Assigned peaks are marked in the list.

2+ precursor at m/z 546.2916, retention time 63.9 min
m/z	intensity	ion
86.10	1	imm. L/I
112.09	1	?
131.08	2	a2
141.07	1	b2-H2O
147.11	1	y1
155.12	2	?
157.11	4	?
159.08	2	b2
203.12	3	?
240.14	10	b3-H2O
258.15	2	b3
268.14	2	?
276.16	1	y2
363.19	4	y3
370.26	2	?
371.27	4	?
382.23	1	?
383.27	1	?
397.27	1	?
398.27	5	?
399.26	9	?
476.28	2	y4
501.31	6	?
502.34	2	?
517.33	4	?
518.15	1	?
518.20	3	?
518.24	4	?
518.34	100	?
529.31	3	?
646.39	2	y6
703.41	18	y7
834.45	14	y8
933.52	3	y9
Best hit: GTVMGGLLSEK (firm, 99%)
Backbone bonds with an ion: 8 of 10 | Peptide ends: one end was not made by the enzyme | Order not fixed by the main ion series: G1-T2, G6-L7

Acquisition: Taxonomy: Arabidopsis thaliana. Sample conditions: genotype: DCS1 overexpression (YFP tag); treatment: immunoprecipitation bait DCS1 (YFP tag). The sample was digested using trypsin. Spectra were acquired by HCD fragmentation; the instrument was Orbitrap Fusion.